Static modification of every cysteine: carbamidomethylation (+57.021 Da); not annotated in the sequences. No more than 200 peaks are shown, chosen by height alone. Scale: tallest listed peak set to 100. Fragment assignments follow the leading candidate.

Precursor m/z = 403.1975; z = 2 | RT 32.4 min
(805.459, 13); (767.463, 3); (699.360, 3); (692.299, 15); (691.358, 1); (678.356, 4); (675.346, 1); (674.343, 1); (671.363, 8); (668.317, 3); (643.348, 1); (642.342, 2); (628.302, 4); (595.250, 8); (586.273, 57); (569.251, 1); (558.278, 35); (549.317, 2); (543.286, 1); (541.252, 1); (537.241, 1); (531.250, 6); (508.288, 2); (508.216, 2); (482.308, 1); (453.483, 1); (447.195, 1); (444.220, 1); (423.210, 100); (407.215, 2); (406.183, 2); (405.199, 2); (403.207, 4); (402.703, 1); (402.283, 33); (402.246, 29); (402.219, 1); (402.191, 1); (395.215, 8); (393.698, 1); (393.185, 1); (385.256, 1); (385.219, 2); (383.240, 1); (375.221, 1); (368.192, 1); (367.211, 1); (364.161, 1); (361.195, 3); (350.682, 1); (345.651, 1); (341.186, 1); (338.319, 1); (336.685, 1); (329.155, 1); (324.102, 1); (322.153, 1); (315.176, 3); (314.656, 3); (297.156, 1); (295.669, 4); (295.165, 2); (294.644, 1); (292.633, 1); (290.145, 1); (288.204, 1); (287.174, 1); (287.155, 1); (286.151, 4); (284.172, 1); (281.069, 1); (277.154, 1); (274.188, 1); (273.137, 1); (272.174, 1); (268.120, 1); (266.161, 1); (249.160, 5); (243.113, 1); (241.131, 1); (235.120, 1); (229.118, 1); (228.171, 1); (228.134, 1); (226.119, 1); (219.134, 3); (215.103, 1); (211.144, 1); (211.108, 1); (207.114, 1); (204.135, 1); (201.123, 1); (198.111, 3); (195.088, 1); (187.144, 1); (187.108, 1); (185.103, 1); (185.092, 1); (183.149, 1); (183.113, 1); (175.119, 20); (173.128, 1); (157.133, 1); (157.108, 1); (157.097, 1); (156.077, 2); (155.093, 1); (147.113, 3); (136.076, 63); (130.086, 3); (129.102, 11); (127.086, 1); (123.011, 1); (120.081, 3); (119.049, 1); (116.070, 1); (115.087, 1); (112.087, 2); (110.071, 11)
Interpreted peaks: 175.119 y1 +R; 322.153 y2 +M(+15.99); 508.216 y4 +GE; 595.250 y5 +S; 692.299 y6 +P; 211.144 b2 +LP; 157.108 y1-H2O; 444.220 y4-CH4SO; 531.250 y5-CH4SO; 628.302 y6-CH4SO; 183.149 a2; 112.087 imm. R-NH3
Top candidate: LPSGEM(+15.99)R
Confidence: 90%
Modifications: oxidation on M6
Elemental formula: C32H56N10O12S
Monoisotopic mass: 804.3800 Da
Cleavages seen: 5 of 6
Measured neutral mass: 804.380 Da

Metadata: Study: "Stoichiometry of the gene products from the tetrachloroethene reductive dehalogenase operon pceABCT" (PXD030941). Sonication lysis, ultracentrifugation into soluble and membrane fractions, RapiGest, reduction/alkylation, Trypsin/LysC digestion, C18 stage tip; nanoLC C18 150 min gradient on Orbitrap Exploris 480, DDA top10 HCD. Protein digestion was performed with trypsin. Acquisition instrument: Orbitrap Exploris 480.